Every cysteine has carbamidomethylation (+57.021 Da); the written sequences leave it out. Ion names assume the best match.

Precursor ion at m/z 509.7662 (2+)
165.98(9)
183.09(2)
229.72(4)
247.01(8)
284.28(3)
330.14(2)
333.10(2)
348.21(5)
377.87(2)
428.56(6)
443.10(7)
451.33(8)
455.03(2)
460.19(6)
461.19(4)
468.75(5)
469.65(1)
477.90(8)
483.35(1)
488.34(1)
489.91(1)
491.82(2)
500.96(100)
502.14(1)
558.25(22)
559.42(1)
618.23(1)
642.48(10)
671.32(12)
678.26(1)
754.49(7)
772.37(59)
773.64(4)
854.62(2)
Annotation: 247.01: b2+ | 330.14: b3-H2O+ | 333.10: y3+ | 348.21: b3+ | 377.87: y8-H2O++ | 443.10: b4-H2O+ | 451.33: y9-H2O++ | 460.19: y9++ | 461.19: b4+ | 500.96: parent-H2O++ | 558.25: y6+ | 559.42: y6+ M+1 | 671.32: y7+ | 754.49: y8-H2O+ | 772.37: y8+
Rank 1: VM(+15.99)TIGPAGEK
Certainty: 99%
Modified residues: oxidation on M2
Molecular formula: C43H75N11O15S
Calculated mass: 1017.5165 Da
Matched intensity: 79%
Bonds covered: 5 of 9
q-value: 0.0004
Protein match: Aldehyde ferredoxin oxidoreductase family protein (FXB42_01365, A0A5D0WVH4)
Species: Acetobacterium wieringae
Neutral mass: 1017.518 Da
Residues whose order the peaks leave open: G5-A7, G8-K10

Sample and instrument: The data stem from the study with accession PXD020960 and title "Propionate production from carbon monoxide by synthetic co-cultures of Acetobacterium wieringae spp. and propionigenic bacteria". Species listed for the study: Acetobacterium wieringae and Anaerotignum neopropionicum DSM 3847. The sample: strain: Acetobacterium wieringae strain JM + Anaerotignum neopropionicum DSM 3847; material: cell pellet; treatment: carbon monoxide with 20 mM acetate; medium: basal medium with 1 mM formate, 0.1 g/L yeast extract, 20 mM acetate, CO/N2/CO2 (50:30:20) headspace; time: day 4; extract: SDS lysate, in-gel trypsin digest; fraction: gel slice 2. Digest: trypsin. Acquired on LTQ Orbitrap with CID. Fragment masses are of low resolution, good to about 0.5 m/z.